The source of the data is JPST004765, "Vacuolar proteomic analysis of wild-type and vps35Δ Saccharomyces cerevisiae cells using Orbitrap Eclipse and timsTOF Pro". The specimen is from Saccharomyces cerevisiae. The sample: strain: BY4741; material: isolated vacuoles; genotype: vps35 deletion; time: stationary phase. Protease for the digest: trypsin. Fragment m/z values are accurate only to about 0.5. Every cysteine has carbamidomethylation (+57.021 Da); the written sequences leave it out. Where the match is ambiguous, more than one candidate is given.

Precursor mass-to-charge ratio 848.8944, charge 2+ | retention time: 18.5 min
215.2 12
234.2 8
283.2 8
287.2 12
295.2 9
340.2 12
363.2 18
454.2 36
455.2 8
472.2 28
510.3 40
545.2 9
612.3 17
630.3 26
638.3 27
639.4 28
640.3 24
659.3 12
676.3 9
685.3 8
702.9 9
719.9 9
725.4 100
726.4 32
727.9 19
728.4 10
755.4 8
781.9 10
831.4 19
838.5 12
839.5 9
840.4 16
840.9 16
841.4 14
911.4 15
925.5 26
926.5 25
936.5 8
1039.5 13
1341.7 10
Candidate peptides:
- ELNDWNSLSQFESK, confident
PTMs: none; Elemental formula: C74H109N19O27; Monoisotopic mass: 1695.7740 Da; Matched intensity: 60%; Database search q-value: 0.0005; Species: Saccharomyces cerevisiae; Order not fixed by the main ion series: E1-L2, N3-D4, S13-K14
Labelled peaks: a2 215.2 | y2 234.2 | b3-NH3 340.2 | y3 363.2 | b4-H2O 454.2 | b4 472.2 | y4 510.3 | a5 630.3 | y5 638.3 | y6 725.4 | y6 13C 726.4 | y12++ 727.9 | b6-NH3 755.4 | a7 831.4 | y7 838.5 | y8 925.5 | y9 1039.5